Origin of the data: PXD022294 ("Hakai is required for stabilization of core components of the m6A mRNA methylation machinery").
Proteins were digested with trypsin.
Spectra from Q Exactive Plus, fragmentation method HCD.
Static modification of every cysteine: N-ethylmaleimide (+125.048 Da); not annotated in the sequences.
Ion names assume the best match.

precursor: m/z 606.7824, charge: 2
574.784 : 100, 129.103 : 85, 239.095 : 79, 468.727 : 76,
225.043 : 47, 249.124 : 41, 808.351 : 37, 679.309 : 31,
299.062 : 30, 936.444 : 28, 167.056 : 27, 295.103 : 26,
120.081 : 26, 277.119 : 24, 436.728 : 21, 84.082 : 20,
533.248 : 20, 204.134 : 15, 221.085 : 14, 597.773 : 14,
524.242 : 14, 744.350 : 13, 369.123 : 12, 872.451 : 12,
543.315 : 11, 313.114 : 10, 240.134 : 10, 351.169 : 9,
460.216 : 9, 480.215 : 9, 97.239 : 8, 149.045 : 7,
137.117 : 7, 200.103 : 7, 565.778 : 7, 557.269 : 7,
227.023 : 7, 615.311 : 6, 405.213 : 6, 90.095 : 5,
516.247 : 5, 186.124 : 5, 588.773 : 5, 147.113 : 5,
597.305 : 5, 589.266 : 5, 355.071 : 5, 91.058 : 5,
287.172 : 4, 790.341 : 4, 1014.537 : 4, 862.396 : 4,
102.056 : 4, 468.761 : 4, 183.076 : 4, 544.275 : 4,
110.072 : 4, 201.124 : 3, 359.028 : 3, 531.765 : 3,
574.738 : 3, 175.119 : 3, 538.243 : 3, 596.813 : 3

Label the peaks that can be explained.
147.113 is y1 +K, 204.134 is y2 +G, 351.169 is y3 +M[+15.9949], 480.215 is y4 +E, 679.309 is y6 +AQ, 808.351 is y7 +E, 936.444 is y8 +K, 468.727 is y8++, 533.248 is y9++ +E, 277.119 is b2 +FE, 405.213 is b3 +K, 862.396 is b7, 129.103 is y1-H2O, 186.124 is y2-H2O, 287.172 is y3-CH4SO, 544.275 is y5-CH4SO, 615.311 is y6-CH4SO, 744.350 is y7-CH4SO, 790.341 is y7-H2O, 872.451 is y8-CH4SO, 436.728 is y8-CH4SO++, 460.216 is y8-NH3++, 524.242 is y9-H2O++, 516.247 is b4-H2O, 249.124 is a2, 574.784 is prec-CH4SO++, 597.773 is prec-H2O++, 84.082 is imm K-NH3, 102.056 is imm E, 120.081 is imm F

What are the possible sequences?
FEKEAQEM[+15.9949]GK
Assignment confidence: secure, 99%

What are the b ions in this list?
b2, b3 and b7.